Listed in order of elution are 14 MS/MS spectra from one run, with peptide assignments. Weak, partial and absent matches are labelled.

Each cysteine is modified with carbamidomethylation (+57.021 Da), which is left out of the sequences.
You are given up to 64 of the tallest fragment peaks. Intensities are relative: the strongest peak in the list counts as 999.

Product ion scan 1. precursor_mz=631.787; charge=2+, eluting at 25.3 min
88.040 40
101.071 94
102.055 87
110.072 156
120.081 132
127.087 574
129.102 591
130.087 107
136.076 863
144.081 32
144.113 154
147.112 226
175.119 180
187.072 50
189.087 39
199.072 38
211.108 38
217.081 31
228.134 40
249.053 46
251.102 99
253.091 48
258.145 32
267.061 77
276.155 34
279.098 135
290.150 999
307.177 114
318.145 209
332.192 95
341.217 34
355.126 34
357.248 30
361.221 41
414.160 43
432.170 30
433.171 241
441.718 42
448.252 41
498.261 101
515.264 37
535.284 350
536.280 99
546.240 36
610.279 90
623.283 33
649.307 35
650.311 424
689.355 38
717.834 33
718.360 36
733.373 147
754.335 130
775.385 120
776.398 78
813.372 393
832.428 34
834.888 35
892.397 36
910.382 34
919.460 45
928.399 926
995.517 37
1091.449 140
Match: [+43.0058]-KYDYDSSSVR
Confidence in the match: firm, 98%
Lower-ranked matches: none
Molecular formula: C53H79N15O21; Explained intensity: 48%; Cleavages seen: 8 of 9
Identified fragments:
immonium D	88.04
immonium Y	136.08
a1	144.11
y1	175.12
int. YD-28	251.10
int. YD	279.10
a2	307.18
b2-17	318.15
y3	361.22
b3-17	433.17
y4	448.25
y5	535.28
y9(2+)	546.24
precursor-17(2+)	623.28
y6	650.31
y7	813.37
y8-18	910.38
y8	928.40
y9	1091.45

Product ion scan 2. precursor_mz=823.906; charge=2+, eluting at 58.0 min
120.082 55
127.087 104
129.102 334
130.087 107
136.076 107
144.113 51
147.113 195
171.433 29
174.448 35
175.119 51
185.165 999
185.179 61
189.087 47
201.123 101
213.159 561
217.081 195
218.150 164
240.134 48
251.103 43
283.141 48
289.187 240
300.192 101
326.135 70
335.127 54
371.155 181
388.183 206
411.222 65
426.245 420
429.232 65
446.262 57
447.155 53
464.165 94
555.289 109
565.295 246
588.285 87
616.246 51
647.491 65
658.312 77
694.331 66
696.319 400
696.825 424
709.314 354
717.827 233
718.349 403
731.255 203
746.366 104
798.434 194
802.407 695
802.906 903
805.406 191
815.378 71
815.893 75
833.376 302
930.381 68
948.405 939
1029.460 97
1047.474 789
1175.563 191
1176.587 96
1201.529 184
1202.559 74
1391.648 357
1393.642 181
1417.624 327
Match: [+43.0058]-LVSEKVDDYEHAAK
Confidence in the match: firm, 98%
Lower-ranked matches: none
Molecular formula: C71H111N19O26; Explained intensity: 46%; Cleavages seen: 11 of 13
Identified fragments:
a1	129.10
y1-17	130.09
immonium Y	136.08
y1	147.11
int. SE-28	189.09
y2-17	201.12
int. SE	217.08
y2	218.15
y3	289.19
y4	426.25
y5	555.29
y10(2+)	588.29
y12(2+)	696.32
y12(2+) M+1	696.83
y6	718.35
precursor-17(2+)	815.38
y7	833.38
y8-18	930.38
y8	948.41
y9-18	1029.46
y9	1047.47
y10	1175.56
y12	1391.65

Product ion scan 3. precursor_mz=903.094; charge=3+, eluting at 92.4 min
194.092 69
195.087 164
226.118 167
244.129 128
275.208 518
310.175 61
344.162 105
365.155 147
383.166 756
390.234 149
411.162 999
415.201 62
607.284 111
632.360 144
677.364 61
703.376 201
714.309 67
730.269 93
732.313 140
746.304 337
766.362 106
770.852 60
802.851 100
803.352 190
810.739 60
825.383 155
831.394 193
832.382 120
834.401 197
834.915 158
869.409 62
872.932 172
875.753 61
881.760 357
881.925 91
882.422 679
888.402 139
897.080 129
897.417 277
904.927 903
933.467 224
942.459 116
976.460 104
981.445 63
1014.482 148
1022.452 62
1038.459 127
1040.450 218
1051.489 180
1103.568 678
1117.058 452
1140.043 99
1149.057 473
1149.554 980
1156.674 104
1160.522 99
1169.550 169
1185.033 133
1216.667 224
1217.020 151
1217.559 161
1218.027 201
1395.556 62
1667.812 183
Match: TDGHPVM[+15.9949]AAGSPCGHIGLWDLEDKK
Confidence in the match: good, 90%
Lower-ranked matches: none
Molecular formula: C116H179N33O38S2; Explained intensity: 59%; Cleavages seen: 10 of 24
Identified fragments:
y2	275.21
int. PVM[+15.9949]	344.16
a4	383.17
y3	390.23
b4	411.16
int. LWD	415.20
b6	607.28
y5	632.36
y11(2+)	677.36
b15(2+)	746.30
b16(2+)	802.85
b16(2+) M+1	803.35
y14(2+)	834.40
y15-17(2+)	869.41
precursor-64(3+)	881.76
precursor-18(3+)	897.08
precursor-17(3+)	897.42
y7	933.47
b20(2+)	1038.46
b11	1040.45
y9	1103.57
y21-64(2+)	1117.06
y21-18(2+)	1140.04
y21(2+)	1149.06
y21(2+) M+1	1149.55
y10	1216.67
b23(2+)	1217.02
y14	1667.81

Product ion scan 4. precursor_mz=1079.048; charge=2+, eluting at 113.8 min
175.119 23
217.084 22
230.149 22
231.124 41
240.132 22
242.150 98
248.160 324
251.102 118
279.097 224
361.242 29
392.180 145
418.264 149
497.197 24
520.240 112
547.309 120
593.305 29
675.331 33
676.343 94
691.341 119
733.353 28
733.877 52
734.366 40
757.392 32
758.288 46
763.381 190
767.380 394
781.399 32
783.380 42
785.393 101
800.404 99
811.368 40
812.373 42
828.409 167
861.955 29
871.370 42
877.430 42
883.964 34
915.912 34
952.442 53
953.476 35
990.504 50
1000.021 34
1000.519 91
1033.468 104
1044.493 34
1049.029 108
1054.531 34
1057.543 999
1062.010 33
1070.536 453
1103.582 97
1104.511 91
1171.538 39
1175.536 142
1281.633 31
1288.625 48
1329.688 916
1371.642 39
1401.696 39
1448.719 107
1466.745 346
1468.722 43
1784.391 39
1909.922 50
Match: [+43.0058]-DYIQKHPELNISEEGITK
Confidence in the match: fair, 65%
Lower-ranked matches: DYIQK[+43.0058]HPELNISEEGITK (speculative, 35%)
The site of the modification is ambiguous.
Identified fragments, assuming the first:
y2-18	230.15
int. IQ	242.15
y2	248.16
y3	361.24
y4	418.26
y5	547.31
y6	676.34
b5	691.34
y13(2+)	733.88
y7	763.38
a6	800.40
b6-17	811.37
b6	828.41
y15(2+)	861.96
y9	990.50
y17(2+)	1000.02
precursor-17(2+)	1070.54
y10	1103.58
b10	1281.63
y12	1329.69
y13-18	1448.72
y13	1466.75
b16	1909.92

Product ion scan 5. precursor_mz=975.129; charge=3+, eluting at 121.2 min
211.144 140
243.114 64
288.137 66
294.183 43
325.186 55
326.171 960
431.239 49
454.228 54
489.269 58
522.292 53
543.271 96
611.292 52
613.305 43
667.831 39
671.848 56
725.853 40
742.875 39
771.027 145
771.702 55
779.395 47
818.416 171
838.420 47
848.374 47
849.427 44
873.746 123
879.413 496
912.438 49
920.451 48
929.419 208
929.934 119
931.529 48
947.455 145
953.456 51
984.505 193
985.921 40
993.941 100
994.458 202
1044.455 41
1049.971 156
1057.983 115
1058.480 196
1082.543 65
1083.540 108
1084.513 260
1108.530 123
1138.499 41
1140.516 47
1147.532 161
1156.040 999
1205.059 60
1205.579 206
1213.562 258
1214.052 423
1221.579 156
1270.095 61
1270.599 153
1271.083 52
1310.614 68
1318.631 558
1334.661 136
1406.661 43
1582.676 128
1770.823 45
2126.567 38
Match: GMVPLDPVQESSSFDLHHEATQSHFK
Confidence in the match: firm, 99%
Lower-ranked matches: none
Molecular formula: C128H191N35O42S; Explained intensity: 67%; Cleavages seen: 16 of 25
Identified fragments:
int. PL	211.14
b3	288.14
y2	294.18
int. PVQ	325.19
int. PLD	326.17
y3	431.24
int. PVQE	454.23
int. PLDPV	522.29
y10(2+)	611.29
b6	613.31
y11(2+)	667.83
y7	818.42
y23(3+)	879.41
y24(3+)	912.44
b9-17	920.45
y16(2+)	929.42
y8	947.46
y17(2+)	993.94
y18(2+)	1057.98
y18(2+) M+1	1058.48
y9	1084.51
y20-17(2+)	1147.53
y20(2+)	1156.04
y21-17(2+)	1205.06
y21(2+)	1213.56
y10	1221.58
y22(2+)	1270.10
y22(2+) M+1	1270.60
b13-17	1310.61
y23(2+)	1318.63
y11	1334.66
y15	1770.82

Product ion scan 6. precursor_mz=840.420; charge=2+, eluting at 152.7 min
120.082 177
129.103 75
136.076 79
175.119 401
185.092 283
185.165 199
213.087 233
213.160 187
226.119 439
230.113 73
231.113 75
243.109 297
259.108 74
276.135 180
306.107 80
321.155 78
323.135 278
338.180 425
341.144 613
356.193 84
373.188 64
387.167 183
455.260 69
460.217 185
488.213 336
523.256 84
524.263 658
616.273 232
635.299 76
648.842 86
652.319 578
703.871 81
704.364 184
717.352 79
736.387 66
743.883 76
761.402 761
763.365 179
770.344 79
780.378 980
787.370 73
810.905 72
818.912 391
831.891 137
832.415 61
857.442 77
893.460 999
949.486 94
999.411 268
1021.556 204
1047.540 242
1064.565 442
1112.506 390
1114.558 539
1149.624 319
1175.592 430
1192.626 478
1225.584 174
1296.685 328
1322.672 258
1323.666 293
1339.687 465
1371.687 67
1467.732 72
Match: DPQFQK[+43.0058]LQQWYR
Confidence in the match: firm, 99%
Lower-ranked matches: none
Molecular formula: C77H110N22O21; Explained intensity: 62%; Cleavages seen: 10 of 11
Identified fragments:
immonium F	120.08
immonium Y	136.08
y1	175.12
a2	185.09
b2	213.09
int. PQ	226.12
int. QF	276.14
y2-17	321.16
b3-18	323.14
y2	338.18
b3	341.14
int. PQF	373.19
a4	460.22
b4	488.21
y3	524.26
b5	616.27
y4-17	635.30
y4	652.32
b6-17	770.34
y5	780.38
b6	787.37
y6	893.46
y7-17	1047.54
y7	1064.57
y8-17	1175.59
y8	1192.63
y9-17	1322.67
y9-17 M+1	1323.67
y9	1339.69
y10	1467.73

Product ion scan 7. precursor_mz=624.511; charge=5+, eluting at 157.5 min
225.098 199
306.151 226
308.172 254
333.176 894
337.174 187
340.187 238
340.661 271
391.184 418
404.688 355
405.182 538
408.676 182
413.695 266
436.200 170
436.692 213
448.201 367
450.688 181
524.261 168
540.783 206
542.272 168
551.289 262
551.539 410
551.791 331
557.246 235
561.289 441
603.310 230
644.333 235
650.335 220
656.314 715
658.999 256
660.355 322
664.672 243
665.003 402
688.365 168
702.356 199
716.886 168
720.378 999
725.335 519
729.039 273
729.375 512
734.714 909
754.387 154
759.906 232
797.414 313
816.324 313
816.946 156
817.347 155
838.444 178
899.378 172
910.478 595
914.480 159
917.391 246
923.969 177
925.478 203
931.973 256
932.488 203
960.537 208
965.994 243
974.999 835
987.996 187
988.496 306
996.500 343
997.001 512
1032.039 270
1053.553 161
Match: [+43.0058]-VAHSFNCTPIEGMLSHQLKQHVIDGEK
Confidence in the match: tentative, 60%
Lower-ranked matches: VAHSFNCTPIEGMLSHQLK[+43.0058]QHVIDGEK (speculative, 30%)
The site of the modification is ambiguous.
Identified fragments, assuming the first:
y3	333.18
int. PIE	340.19
y4	448.20
y5	561.29
y17(3+)	650.34
y6	660.36
y19(3+)	720.38
y13(2+)	759.91
y7	797.41
y16(2+)	910.48
y8	925.48
y17-18(2+)	965.99
y17(2+)	975.00

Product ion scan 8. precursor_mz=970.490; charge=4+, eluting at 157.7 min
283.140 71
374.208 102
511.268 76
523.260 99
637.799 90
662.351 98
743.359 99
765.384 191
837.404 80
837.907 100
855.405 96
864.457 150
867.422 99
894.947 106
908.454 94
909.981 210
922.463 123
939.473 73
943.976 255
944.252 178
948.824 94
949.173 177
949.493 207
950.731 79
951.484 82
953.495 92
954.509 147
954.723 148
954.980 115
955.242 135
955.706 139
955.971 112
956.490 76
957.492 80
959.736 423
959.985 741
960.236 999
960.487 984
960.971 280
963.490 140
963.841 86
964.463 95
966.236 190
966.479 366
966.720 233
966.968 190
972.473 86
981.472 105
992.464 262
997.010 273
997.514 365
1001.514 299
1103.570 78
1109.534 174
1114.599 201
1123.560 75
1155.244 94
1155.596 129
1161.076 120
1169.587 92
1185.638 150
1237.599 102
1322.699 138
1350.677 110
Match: M[+15.9949]LLHSEQHPGQLK[+43.0058]DNVSSPGGATIHALHVLESGGFR
Confidence in the match: good, 85%
Lower-ranked matches: [+43.0058]-M[+15.9949]LLHSEQHPGQLKDNVSSPGGATIHALHVLESGGFR (speculative, 5%)
The site of the modification is ambiguous.
Molecular formula: C167H264N52O53S; Explained intensity: 37%; Cleavages seen: 17 of 35
Identified fragments, assuming the first:
int. PGQ	283.14
b3	374.21
b4	511.27
y5	523.26
b11(2+)	637.80
y7	765.38
b14(2+)	837.40
b14(2+) M+1	837.91
b7	855.41
y8	864.46
y18(2+)	909.98
b26(3+)	922.46
b16(2+)	943.98
y19(2+)	953.50
a8	964.46
precursor-17(4+)	966.24
precursor-17(4+) M+1	966.48
b8	992.46
y20(2+)	997.01
y20(2+) M+1	997.51
y9	1001.51
y22(2+)	1103.57
y10	1114.60
y32(3+)	1123.56
y23(2+)	1161.08
y11	1185.64
y12	1322.70

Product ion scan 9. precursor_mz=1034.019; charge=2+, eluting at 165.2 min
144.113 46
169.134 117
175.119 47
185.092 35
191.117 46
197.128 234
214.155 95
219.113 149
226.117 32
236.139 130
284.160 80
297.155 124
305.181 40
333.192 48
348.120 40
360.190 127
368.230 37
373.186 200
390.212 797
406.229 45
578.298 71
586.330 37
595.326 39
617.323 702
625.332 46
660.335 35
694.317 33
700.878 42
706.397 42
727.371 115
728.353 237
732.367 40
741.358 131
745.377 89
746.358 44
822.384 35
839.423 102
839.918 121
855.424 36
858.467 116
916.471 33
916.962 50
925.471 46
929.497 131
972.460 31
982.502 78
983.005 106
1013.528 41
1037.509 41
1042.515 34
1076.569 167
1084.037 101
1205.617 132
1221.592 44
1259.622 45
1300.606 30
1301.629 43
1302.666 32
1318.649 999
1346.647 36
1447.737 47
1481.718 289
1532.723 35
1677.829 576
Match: [+43.0058]-FAKPVYPGQTLQTEMWK
Confidence in the match: good, 85%
Lower-ranked matches: none
Molecular formula: C96H143N23O26S; Explained intensity: 52%; Cleavages seen: 7 of 16
Identified fragments:
int. PV-28	169.13
int. PV	197.13
y2	333.19
int. PVY	360.19
b3-17	373.19
b3	390.21
b5	586.33
int. PGQTLQ	625.33
y5	694.32
b6-17	732.37
y12(2+)	741.36
y6	822.38
y14(2+)	839.42
y14(2+) M+1	839.92
b9-18	1013.53
y10	1221.59
y11-17	1301.63
y11	1318.65
y12	1481.72
y14	1677.83

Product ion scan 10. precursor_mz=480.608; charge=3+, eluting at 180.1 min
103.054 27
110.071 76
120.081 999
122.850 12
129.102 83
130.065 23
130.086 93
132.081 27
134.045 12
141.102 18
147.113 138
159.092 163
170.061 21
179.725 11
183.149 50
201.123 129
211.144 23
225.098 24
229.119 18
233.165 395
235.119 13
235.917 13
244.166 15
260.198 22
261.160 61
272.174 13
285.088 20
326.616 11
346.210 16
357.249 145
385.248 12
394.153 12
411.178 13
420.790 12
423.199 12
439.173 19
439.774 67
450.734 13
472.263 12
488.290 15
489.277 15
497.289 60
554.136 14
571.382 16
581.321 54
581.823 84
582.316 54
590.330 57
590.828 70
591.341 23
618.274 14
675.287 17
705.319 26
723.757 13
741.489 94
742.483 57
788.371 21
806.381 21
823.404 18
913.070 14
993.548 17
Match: FIWN[+0.9840]HGITLPLK
Confidence in the match: firm, 99%
Lower-ranked matches: none
Molecular formula: C71H106N16O16; Explained intensity: 77%; Cleavages seen: 8 of 11
Identified fragments:
immonium H	110.07
immonium F	120.08
y1-18	129.10
y1-17	130.09
y1	147.11
immonium W	159.09
int. LP-28	183.15
int. LP	211.14
a2	233.17
y2	260.20
b2	261.16
y3	357.25
int. N[+0.9840]HGI	423.20
int. WN[+0.9840]H	439.17
y8(2+)	439.77
y9-18(2+)	488.29
y9(2+)	497.29
y5	571.38
y10-18(2+)	581.32
y10-17(2+)	581.82
y10(2+)	590.33
y10(2+) M+1	590.83
y7	741.49

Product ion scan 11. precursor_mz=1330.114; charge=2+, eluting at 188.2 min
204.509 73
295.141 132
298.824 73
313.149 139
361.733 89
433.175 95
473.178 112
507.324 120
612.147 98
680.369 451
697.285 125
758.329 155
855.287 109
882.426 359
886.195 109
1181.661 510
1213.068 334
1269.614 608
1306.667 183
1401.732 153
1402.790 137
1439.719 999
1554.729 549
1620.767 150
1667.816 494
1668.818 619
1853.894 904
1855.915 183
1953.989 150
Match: SM[+15.9949]PTNCVWLDGLSSNVSDQYLTR
Confidence in the match: good, 90%
Lower-ranked matches: none
Molecular formula: C112H175N31O40S2; Explained intensity: 72%; Cleavages seen: 9 of 22
Identified fragments:
int. PTN-18	295.14
int. PTN	313.15
b4	433.18
int. PTNC	473.18
y5	680.37
int. PTNCVW	758.33
y7	882.43
y21(2+)	1213.07
y11	1269.61
y13	1439.72
y14	1554.73
y15	1667.82
y15 M+1	1668.82
y16	1853.89

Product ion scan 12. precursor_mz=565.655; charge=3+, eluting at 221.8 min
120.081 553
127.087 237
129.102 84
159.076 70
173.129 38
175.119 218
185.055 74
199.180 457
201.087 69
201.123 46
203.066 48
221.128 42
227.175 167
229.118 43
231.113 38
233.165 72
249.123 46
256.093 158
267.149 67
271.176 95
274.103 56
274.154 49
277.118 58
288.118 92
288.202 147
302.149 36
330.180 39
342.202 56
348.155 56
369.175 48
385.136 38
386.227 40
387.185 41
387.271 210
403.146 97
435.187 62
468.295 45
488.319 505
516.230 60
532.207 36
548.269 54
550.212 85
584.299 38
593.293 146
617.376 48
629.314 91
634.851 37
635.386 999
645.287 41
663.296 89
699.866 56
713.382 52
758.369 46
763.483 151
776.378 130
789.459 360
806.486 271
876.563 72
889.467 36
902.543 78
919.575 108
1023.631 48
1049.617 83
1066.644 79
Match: ILDSAEFIK[+43.0058]FTVIR
Confidence in the match: firm, 99%
Lower-ranked matches: none
Molecular formula: C79H127N19O22; Explained intensity: 77%; Cleavages seen: 10 of 13
Identified fragments:
immonium F	120.08
int. SA	159.08
int. TV-28	173.13
y1	175.12
int. DS-18	185.06
a2	199.18
int. AE	201.09
int. TV	201.12
int. DS	203.07
int. FT-28	221.13
b2	227.18
int. LD	229.12
int. FT-18	231.11
int. FT	249.12
int. DSA-18	256.09
y2-17	271.18
int. DSA	274.10
int. EF	277.12
int. SAE	288.12
y2	288.20
b3	342.20
int. AEF	348.16
int. LDSA	387.19
y3	387.27
int. DSAE	403.15
int. SAEF	435.19
y4	488.32
y5-18	617.38
b6	629.31
y5	635.39
b7-18	758.37
b7	776.38
y6-17	789.46
y6	806.49
b8	889.47
y7-17	902.54
y7	919.58
y8-17	1049.62
y8	1066.64

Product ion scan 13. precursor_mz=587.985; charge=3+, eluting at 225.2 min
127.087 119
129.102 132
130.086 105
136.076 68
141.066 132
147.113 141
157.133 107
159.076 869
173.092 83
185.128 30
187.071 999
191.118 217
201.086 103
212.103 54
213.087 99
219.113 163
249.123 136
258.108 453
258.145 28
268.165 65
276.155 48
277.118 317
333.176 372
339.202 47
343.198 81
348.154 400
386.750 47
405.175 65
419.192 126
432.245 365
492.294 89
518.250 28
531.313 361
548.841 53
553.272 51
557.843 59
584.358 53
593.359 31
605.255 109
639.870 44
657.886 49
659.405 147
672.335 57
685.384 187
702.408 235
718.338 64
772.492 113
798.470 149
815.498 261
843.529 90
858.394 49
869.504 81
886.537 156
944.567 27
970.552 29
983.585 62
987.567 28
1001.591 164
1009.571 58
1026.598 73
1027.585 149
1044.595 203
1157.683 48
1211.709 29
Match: DAAFEALGTALK[+43.0058]VVGEK
Confidence in the match: firm, 99%
Lower-ranked matches: none
Molecular formula: C78H128N20O26; Explained intensity: 80%; Cleavages seen: 13 of 16
Identified fragments:
y1-18	129.10
y1-17	130.09
y1	147.11
int. AL-28	157.13
a2	159.08
int. TA	173.09
int. AL	185.13
b2	187.07
int. AF-28	191.12
int. EA	201.09
int. AF	219.11
int. FE-28	249.12
b3	258.11
y2-18	258.15
y2	276.16
int. FE	277.12
y3	333.18
y6-17(2+)	343.20
int. AFE	348.15
b4	405.18
int. AAFE	419.19
y4	432.25
y5	531.31
b6	605.26
y6-17	685.38
y6	702.41
b7	718.34
y7-17	798.47
y7	815.50
b9-18	858.39
y8-17	869.50
y8	886.54
y9-17	970.55
y10-18	1026.60
y10-17	1027.59
y10	1044.60
y11	1157.68
y12-17	1211.71

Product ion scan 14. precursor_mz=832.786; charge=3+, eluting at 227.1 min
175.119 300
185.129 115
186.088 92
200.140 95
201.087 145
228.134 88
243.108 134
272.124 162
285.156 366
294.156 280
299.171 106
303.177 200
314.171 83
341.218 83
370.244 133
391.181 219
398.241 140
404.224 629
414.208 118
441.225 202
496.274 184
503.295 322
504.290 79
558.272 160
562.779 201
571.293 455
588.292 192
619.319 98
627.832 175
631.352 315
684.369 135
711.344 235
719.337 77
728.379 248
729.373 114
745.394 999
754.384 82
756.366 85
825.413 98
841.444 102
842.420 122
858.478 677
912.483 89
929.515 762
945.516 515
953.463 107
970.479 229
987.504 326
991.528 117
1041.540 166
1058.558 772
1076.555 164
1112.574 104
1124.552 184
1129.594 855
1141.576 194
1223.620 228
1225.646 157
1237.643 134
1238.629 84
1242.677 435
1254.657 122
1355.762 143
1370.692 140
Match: VANLCGINQK[+43.0058]LLAEALNQVTQR
Confidence in the match: firm, 99%
Lower-ranked matches: none
Molecular formula: C105H182N34O34S; Explained intensity: 77%; Cleavages seen: 18 of 21
Identified fragments:
y1	175.12
int. LA	185.13
int. AN	186.09
int. NL-28	200.14
int. AE	201.09
int. NL	228.13
int. NQ	243.11
int. AEA	272.12
b3	285.16
int. ANL	299.17
y2	303.18
int. LAE	314.17
a4	370.24
b4	398.24
y3	404.22
int. NQK[+43.0058]	414.21
y4	503.30
b5	558.27
b10-17(2+)	562.78
b10(2+)	571.29
b11-17(2+)	619.32
b11(2+)	627.83
y5	631.35
b12(2+)	684.37
b7-17	711.34
b7	728.38
y6	745.39
y7-17	841.44
b8	842.42
y7	858.48
y8-17	912.48
y8	929.52
b9	970.48
y9-17	1041.54
y9	1058.56
y10-17	1112.57
b10-17	1124.55
y10	1129.59
b10	1141.58
y11-17	1225.65
b11-17	1237.64
y11	1242.68
b11	1254.66
y12	1355.76

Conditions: The material is from Homo sapiens. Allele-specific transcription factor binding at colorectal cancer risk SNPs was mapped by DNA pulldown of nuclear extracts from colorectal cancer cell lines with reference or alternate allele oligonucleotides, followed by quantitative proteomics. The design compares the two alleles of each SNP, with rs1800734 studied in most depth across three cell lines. Sample conditions: strain: LoVo. Proteins were cut into peptides with trypsin. Fragmentation was done with HCD.